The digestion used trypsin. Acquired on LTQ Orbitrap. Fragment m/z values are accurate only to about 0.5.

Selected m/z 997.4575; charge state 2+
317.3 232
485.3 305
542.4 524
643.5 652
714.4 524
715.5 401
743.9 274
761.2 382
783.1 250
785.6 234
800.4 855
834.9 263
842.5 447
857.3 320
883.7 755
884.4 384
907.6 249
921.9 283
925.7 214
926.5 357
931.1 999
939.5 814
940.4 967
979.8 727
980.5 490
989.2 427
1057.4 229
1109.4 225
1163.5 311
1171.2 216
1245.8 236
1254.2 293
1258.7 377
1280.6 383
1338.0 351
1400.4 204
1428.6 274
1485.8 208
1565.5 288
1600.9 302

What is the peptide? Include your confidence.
{"NLS(ph)NGGLSNSAGGAATGPAAAR": "90%", "NLSNGGLS(ph)NSAGGAATGPAAAR": "5%"}
The site of the modification is ambiguous.

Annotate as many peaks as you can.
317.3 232 y3
485.3 305 y5
542.4 524 y6
643.5 652 y7
714.4 524 y8
715.5 401 ?
743.9 274 ?
761.2 382 ?
783.1 250 ?
785.6 234 y9
800.4 855 y19^2+
834.9 263 y20-H3PO4^2+
842.5 447 y10
857.3 320 ?
883.7 755 ?
884.4 384 y20^2+
907.6 249 ?
921.9 283 ?
925.7 214 ?
926.5 357 b10-H3PO4
931.1 999 ?
939.5 814 ?
940.4 967 y21^2+
979.8 727 ?
980.5 490 ?
989.2 427 ?
1057.4 229 ?
1109.4 225 ?
1163.5 311 ?
1171.2 216 ?
1245.8 236 ?
1254.2 293 ?
1258.7 377 y15
1280.6 383 b14
1338.0 351 ?
1400.4 204 ?
1428.6 274 ?
1485.8 208 y18
1565.5 288 ?
1600.9 302 ?

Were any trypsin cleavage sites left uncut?
None were missed.